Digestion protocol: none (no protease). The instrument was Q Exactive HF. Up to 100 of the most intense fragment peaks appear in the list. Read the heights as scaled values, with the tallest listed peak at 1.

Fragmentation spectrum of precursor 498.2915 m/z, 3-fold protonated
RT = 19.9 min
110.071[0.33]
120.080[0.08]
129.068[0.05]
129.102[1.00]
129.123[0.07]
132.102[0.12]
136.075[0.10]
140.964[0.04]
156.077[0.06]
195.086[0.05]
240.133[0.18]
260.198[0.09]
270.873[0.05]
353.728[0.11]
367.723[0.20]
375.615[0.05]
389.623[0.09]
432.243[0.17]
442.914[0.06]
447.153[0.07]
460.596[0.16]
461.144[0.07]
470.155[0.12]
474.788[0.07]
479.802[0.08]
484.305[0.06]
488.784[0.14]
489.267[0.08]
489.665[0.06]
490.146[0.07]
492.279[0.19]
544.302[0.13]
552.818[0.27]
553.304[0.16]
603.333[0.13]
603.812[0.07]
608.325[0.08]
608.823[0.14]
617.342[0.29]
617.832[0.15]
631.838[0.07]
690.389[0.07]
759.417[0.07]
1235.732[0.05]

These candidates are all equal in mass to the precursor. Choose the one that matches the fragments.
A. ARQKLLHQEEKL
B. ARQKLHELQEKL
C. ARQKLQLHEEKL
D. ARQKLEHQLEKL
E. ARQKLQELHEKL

B - ARQKLHELQEKL.

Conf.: almost certain, 99%
Identified fragments: imm(H) = 110.07; y1 = 132.10; y2 = 260.20; b6 2+ = 367.72; b7 2+ = 432.24; b4 = 484.31; b8 2+ = 488.78; p-H2O 3+ = 492.28; b9-NH3 2+ = 544.30; b9 2+ = 552.82; b10-H2O 2+ = 608.33; b10-NH3 2+ = 608.82; b10 2+ = 617.34; y6 = 759.42